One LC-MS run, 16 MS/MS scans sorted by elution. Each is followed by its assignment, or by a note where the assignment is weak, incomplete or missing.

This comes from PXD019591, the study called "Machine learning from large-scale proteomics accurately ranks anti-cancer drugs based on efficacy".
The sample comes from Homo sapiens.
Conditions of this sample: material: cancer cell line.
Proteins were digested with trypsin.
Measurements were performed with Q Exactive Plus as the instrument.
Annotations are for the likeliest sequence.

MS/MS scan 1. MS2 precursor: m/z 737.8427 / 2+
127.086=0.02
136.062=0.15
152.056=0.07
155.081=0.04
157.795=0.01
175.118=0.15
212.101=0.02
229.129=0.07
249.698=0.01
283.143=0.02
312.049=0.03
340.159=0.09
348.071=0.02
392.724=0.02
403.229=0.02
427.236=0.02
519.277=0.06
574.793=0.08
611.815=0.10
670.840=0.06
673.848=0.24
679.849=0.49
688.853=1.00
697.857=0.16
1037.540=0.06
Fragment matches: y1 +R at 175.118, y3 +LD at 403.229, y6++ +PQR at 392.724, b2 +GP at 155.081, b3 +G at 212.101, b4 +Q at 340.159, y7-H3PO4++ at 427.236, y9-H3PO4 at 1037.540, y9-H3PO4++ at 519.277, y11-H3PO4++ at 611.815, a2 at 127.086, prec-H3PO4++ at 688.853
Best hit: GPGQPSS[+79.9663]PQRLDR, 90%; else GPGQPS[+79.9663]SPQRLDR, 5%
Mods: phosphorylation on S7
Mass error: -1.2 ppm

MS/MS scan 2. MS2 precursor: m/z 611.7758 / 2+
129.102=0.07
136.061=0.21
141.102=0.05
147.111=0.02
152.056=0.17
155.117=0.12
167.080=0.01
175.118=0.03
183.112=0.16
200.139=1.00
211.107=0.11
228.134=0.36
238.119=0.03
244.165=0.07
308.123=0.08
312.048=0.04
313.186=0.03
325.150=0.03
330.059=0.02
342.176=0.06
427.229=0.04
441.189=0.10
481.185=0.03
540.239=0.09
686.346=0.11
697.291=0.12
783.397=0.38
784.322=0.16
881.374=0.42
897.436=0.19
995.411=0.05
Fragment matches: y1 +K at 147.111, y2 +P at 244.165, y6 at 697.291, y7 +S at 784.322, y8 +P at 881.374, y8++ at 441.189, y9 +N at 995.411, b2 +NI at 228.134, b3 +N at 342.176, y1-H2O at 129.102, y3-H3PO4 at 313.186, y4-H3PO4 at 427.229, y7-H3PO4 at 686.346, y8-H3PO4 at 783.397, y9-H3PO4 at 897.436, b2-NH3 at 211.107, b3-NH3 at 325.150, a2 at 200.139
Best hit: NINPSTANS[+79.9663]PK, 98%
Mods: phosphorylation on S9
Mass error: -1.7 ppm

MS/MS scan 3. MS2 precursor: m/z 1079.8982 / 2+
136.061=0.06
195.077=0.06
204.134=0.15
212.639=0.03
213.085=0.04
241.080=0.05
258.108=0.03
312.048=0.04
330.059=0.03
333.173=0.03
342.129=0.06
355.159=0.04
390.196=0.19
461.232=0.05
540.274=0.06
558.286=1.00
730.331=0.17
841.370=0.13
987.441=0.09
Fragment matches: y2 +GK at 204.134, y3 +E at 333.173, y4 +G at 390.196, y5 +A at 461.232, y6 +P at 558.286, y8 +GD at 730.331, y10 +EQ at 987.441, y6-H2O at 540.274, y9-NH3 at 841.370, b2-H2O at 213.085, b3-H2O at 342.129, internal EQ at 258.108, internal PAGE at 355.159
Best hit: ETEEQDS[+79.9663]DSAEQGDPAGEGK, 35%; else ET[+79.9663]EEQDSDSAEQGDPAGEGK, 25%; else ETEEQDSDS[+79.9663]AEQGDPAGEGK, 25%

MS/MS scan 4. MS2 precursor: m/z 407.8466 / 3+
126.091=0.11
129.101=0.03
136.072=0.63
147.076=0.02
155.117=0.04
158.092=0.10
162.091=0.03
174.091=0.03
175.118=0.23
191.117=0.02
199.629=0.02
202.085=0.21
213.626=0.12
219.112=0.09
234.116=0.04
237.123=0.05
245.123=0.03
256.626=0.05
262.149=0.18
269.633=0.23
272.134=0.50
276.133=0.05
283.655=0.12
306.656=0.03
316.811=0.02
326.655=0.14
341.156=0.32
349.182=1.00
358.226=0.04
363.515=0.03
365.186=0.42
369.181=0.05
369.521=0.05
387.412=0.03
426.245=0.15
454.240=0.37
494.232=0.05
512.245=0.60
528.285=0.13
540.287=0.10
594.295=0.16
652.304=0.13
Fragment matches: y1 +R at 175.118, y2 +S at 262.149, y3 +S at 349.182, y4 +Y at 512.245, y4++ at 256.626, b2 +RD at 272.134, y1-NH3 at 158.092, y2-NH3 at 245.123, y4-H2O at 494.232, y6-H2O at 652.304, y6-H2O++ at 326.655, b3-H3PO4 at 341.156, b4-H3PO4 at 454.240, b6-H3PO4++ at 306.656
Best hit: RDS[+79.9663]LGTYSSR, 50%; else RDSLGT[+79.9663]YSSR, 45%

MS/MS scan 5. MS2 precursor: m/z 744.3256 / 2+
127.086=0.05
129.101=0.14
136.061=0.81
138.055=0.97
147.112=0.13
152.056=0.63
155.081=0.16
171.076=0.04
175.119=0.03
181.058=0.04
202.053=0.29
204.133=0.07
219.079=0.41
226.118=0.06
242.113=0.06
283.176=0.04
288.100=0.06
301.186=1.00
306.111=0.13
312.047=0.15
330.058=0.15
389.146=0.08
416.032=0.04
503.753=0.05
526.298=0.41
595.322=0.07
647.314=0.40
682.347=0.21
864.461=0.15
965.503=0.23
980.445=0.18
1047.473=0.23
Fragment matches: y1 +K at 147.112, y2 +G at 204.133, y3 +P at 301.186, y5 +PQ at 526.298, y9 at 980.445, b2 +AM[+15.9949] at 219.079, b3 +S at 306.111, y1-H2O at 129.101, y3-H2O at 283.176, y6-H3PO4 at 595.322, y7-H3PO4 at 682.347, b2-CH4SO at 155.081, b3-CH4SO at 242.113, b3-H2O at 288.100, b4-H2O at 389.146
Best hit: AM[+15.9949]STTSISS[+79.9663]PQPGK, 85%; else AM[+15.9949]STTSIS[+79.9663]SPQPGK, 10%
Mods: oxidation on M2 and phosphorylation on S9
Mass error: -0.6 ppm

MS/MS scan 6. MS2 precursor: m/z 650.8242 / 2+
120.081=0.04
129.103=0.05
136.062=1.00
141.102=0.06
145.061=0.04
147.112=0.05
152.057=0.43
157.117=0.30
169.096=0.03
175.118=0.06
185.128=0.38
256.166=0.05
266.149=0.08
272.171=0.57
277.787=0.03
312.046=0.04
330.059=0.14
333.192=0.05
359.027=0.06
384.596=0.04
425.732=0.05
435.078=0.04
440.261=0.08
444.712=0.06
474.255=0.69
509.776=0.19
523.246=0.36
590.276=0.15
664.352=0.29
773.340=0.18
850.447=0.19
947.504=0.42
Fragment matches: y1 +R at 175.118, y2 +P at 272.171, y9++ at 523.246, b2 +LA at 185.128, b3 +A at 256.166, y4-H3PO4 at 440.261, y6-H3PO4 at 664.352, y8-H3PO4 at 850.447, y8-H3PO4++ at 425.732, y9-H3PO4 at 947.504, y9-H3PO4++ at 474.255, y10-H3PO4++ at 509.776, internal AP-CO at 141.102, internal AP at 169.096
Best hit: LAAPSVSHVS[+79.9663]PR, 95%
Mods: phosphorylation on S10
Mass error: +0.2 ppm

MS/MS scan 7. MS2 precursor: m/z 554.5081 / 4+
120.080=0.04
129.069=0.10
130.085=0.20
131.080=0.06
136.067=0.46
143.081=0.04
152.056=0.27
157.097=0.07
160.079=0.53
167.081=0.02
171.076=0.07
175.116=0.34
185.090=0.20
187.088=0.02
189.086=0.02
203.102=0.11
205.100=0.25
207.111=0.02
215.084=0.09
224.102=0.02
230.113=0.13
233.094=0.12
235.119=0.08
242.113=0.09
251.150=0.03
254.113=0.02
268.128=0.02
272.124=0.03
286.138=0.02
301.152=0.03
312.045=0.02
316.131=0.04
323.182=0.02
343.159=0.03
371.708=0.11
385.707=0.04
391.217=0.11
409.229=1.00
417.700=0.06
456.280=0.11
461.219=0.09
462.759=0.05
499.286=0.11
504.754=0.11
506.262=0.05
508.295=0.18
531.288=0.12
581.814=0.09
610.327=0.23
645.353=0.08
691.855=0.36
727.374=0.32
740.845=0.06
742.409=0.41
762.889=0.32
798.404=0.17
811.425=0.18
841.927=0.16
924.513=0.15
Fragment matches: y1 +R at 175.116, y3 +PH at 409.229, y4 +V at 508.295, y5 +H at 645.353, y5++ at 323.182, y6 +P at 742.409, y6++ at 371.708, y12++ at 740.845, b2 +MT at 233.094, y3-H2O at 391.217, y7-H3PO4 at 811.425, y8-H3PO4 at 924.513, y8-H3PO4++ at 462.759, y9-H3PO4++ at 531.288, y10-H3PO4++ at 581.814, y11-H3PO4++ at 610.327, y12-H3PO4++ at 691.855, y13-H3PO4++ at 727.374, y14-H3PO4++ at 762.889, y15-H3PO4++ at 798.404, y16-H3PO4++ at 841.927, b2-H2O at 215.084, b3-H2O at 316.131, a2 at 205.100, internal AA at 143.081, internal TS-H2O at 171.076, internal TT-H2O at 185.090, internal TS at 189.086, internal TT at 203.102, internal SAA at 230.113, internal PH at 235.119, internal HL at 251.150, internal SAAA at 301.152
Best hit: MTTTSAAAYGTHLS[+79.9663]PHVPHR, 99%
Mods: phosphorylation on S14
Mass error: -0.4 ppm

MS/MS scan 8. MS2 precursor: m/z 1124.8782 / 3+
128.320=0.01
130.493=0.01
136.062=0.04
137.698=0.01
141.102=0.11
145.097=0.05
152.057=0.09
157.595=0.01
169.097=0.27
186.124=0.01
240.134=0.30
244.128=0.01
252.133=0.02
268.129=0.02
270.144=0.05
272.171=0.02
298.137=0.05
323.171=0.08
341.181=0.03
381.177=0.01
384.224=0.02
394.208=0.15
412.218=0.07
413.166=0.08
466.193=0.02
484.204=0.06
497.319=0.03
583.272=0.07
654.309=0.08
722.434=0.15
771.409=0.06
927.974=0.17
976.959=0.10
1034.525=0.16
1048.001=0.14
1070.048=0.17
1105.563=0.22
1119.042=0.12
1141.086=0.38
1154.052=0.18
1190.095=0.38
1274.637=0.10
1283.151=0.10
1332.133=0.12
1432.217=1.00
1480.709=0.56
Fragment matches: y2 +PR at 272.171, y4 +PK at 497.319, y6 +PQ at 722.434, y17++ at 976.959, y19++ +AA at 1048.001, y21++ +AA at 1119.042, b3 +TAP at 270.144, b4 +A at 341.181, b5 +A at 412.218, y14-H3PO4++ at 771.409, y17-H3PO4++ at 927.974, y20-H3PO4++ at 1034.525, y21-H3PO4++ at 1070.048, y22-H3PO4++ at 1105.563, y23-H3PO4++ at 1141.086, y29-H3PO4++ at 1432.217, b3-H2O at 252.133, b4-H2O at 323.171, b5-H2O at 394.208, a2 at 145.097, a5 at 384.224, internal AP-CO at 141.102, internal AP at 169.097, internal APA at 240.134, internal PAE at 298.137, internal PAED at 413.166, internal PAEDA at 484.204, internal PAEDAV at 583.272
Best hit: TAPAAPAEDAVAAAAAAPSEPSEPSRPS[+79.9663]PQPKPR, 75%; else TAPAAPAEDAVAAAAAAPSEPSEPS[+79.9663]RPSPQPKPR, 5%; else TAPAAPAEDAVAAAAAAPSEPS[+79.9663]EPSRPSPQPKPR, 5%

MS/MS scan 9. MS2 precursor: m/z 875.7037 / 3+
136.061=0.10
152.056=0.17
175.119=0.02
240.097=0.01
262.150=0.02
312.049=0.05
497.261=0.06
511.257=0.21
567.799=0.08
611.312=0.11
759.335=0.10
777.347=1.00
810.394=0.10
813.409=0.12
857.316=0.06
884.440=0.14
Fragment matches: y1 +R at 175.119, y2 +S at 262.150, b7 at 813.409, b8 +A at 884.440, b9++ +H at 511.257, b10++ +L at 567.799, b11++ +S at 611.312, y8-H3PO4 at 777.347, y8-H2O at 857.316
Best hit: RLLEGEDAHLSSS[+79.9663]QFSSGS[+79.9663]QSSR, 10%; else RLLEGEDAHLSSS[+79.9663]QFSS[+79.9663]GSQSSR, 10%; else RLLEGEDAHLSSS[+79.9663]QFSSGSQS[+79.9663]SR, 5%; else RLLEGEDAHLSS[+79.9663]SQFSSGS[+79.9663]QSSR, 5%; else something else, 70%

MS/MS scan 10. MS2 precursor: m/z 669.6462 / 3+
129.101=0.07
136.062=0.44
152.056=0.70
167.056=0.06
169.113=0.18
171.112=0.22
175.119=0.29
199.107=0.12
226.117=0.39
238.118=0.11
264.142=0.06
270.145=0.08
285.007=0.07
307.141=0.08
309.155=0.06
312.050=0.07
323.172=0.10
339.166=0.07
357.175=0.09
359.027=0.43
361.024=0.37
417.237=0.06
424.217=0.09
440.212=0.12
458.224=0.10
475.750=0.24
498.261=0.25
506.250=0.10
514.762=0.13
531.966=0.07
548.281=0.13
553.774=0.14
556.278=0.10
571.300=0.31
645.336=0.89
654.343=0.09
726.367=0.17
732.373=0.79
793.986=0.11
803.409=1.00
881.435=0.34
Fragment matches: y1 +R at 175.119, y4 +MIE at 548.281, y5 +P at 645.336, y5++ at 323.172, y6 +S at 732.373, y7 +A at 803.409, y9++ +PQ at 514.762, b2 +TP at 199.107, b3 +A at 270.145, b4 +S at 357.175, b5 +T at 458.224, b7 +PV at 654.343, y9-NH3++ at 506.250, y10-H3PO4++ at 556.278, y14-H3PO4++ at 726.367, b4-H2O at 339.166, b5-H2O at 440.212, b10-H3PO4 at 881.435, a2 at 171.112, internal PQ at 226.117
Best hit: TPASTPVSGT[+79.9663]PQASPMIER, 85%; else TPASTPVS[+79.9663]GTPQASPMIER, 15%
Mods: phosphorylation on T10
Mass error: -0.6 ppm

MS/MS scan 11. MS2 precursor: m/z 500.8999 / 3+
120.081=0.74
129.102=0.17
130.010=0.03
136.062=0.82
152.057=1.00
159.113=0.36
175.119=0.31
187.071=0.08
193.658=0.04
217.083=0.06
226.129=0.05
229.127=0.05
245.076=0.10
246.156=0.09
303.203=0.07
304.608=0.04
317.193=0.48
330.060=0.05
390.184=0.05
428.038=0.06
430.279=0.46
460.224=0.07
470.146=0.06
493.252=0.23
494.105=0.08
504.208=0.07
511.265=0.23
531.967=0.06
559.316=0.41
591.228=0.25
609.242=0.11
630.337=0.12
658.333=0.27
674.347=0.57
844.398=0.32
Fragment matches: y1 +R at 175.119, y2 +A at 246.156, y3 +A at 317.193, y4 +L at 430.279, y5 +E at 559.316, y6 +D at 674.347, b5 at 609.242, y2-NH3 at 229.127, b2-H3PO4 at 226.129, b5-H3PO4 at 511.265, b5-H2O at 591.228, b6-H3PO4 at 658.333, b8-H3PO4 at 844.398, internal AD at 187.071, internal DE-CO at 217.083, internal DE at 245.076, immonium F at 120.081
Best hit: S[+79.9663]RPTSFADELAAR, 80%; else SRPTS[+79.9663]FADELAAR, 10%; else SRPT[+79.9663]SFADELAAR, 10%

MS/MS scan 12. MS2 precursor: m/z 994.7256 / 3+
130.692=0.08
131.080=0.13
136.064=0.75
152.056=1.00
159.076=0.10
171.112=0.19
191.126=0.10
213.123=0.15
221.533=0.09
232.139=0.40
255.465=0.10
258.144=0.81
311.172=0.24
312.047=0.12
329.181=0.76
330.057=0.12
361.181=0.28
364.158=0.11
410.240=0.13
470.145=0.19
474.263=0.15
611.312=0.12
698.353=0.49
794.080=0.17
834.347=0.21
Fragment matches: y2 +GR at 232.139, y3 +E at 361.181, y4 +L at 474.263, y6 +SH at 698.353, b2 +SA at 159.076, b3 +V at 258.144, b4 +A at 329.181, y15-H3PO4++ at 834.347, b4-H2O at 311.172, b5-H2O at 410.240, a2 at 131.080, internal AV at 171.112
Best hit: SAVAVYSYSC[+57.0215]EGPEEES[+79.9663]EDDSHLEGR, 70%; else SAVAVYS[+79.9663]YSC[+57.0215]EGPEEESEDDSHLEGR, 5%; else SAVAVYSYS[+79.9663]C[+57.0215]EGPEEESEDDSHLEGR, 5%; else something else, 20%

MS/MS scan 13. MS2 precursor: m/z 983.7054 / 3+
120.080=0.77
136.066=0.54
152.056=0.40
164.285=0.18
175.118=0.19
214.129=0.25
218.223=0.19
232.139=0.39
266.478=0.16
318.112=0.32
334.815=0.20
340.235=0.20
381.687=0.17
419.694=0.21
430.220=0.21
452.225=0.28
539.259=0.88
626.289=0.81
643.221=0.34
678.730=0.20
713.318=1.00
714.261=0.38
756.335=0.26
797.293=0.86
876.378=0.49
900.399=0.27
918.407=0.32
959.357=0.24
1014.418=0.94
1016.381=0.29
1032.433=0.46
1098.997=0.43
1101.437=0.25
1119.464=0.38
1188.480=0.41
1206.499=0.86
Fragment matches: y1 +R at 175.118, y2 +G at 232.139, y4 +GY at 452.225, y5 +S at 539.259, y6 +S at 626.289, y7 +S at 713.318, y8 +Y at 876.378, b2 +RG at 214.129, b5 +S[+79.9663]FD at 643.221, b6 +A at 714.261, b9 +TGS at 959.357, b10 +G at 1016.381, y10-H3PO4 at 1032.433, y11-H3PO4 at 1119.464, y12-H3PO4 at 1206.499, b4-H3PO4 at 430.220, b7-H2O at 797.293, b10-H3PO4 at 918.407, immonium F at 120.080
Best hit: RGS[+79.9663]FDATGSGFSM[+15.9949]TFSSSS[+79.9663]YSSSGYGR, 50%; else RGS[+79.9663]FDATGSGFSM[+15.9949]TFSSS[+79.9663]SYSSSGYGR, 45%

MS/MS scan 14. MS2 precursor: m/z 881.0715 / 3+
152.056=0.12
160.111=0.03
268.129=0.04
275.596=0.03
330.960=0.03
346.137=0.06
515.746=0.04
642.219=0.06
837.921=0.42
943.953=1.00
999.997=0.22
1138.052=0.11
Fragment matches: y14++ at 837.921, y16++ +PD at 943.953, b5 at 642.219, b3-H3PO4 at 268.129
Best hit: T[+79.9663]PSFELPDASERPPTYC[+57.0215]ELVPR, 40%; else TPS[+79.9663]FELPDASERPPTYC[+57.0215]ELVPR, 15%; else something else, 45%

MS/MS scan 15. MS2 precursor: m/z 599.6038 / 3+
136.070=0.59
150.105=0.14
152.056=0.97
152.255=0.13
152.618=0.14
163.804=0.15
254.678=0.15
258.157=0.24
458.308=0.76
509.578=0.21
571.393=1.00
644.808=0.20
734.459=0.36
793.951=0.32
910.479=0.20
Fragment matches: y4 at 458.308, y5 +L at 571.393, y6 +Y at 734.459, b2 +RT at 258.157
Best hit: RTS[+79.9663]S[+79.9663]EDNLYLAVLR, 70%; else RT[+79.9663]S[+79.9663]SEDNLYLAVLR, 10%; else RT[+79.9663]SS[+79.9663]EDNLYLAVLR, 10%

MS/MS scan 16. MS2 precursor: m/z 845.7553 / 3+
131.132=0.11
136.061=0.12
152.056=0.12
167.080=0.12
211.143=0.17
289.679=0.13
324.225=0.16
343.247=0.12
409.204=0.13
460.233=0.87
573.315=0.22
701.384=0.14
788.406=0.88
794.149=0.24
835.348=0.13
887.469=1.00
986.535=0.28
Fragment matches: y4 at 460.233, y5 +L at 573.315, y6 +Q at 701.384, y7 +S at 788.406, y8 +V at 887.469, y9 +V at 986.535, internal PL at 211.143, internal PLL at 324.225
Best hit: VSEPLLSATSAS[+79.9663]PTQVVSQLPMGR, 45%; else VS[+79.9663]EPLLSATSASPTQVVSQLPMGR, 15%; else VSEPLLS[+79.9663]ATSASPTQVVSQLPMGR, 10%; else VSEPLLSATS[+79.9663]ASPTQVVSQLPMGR, 10%; else something else, 20%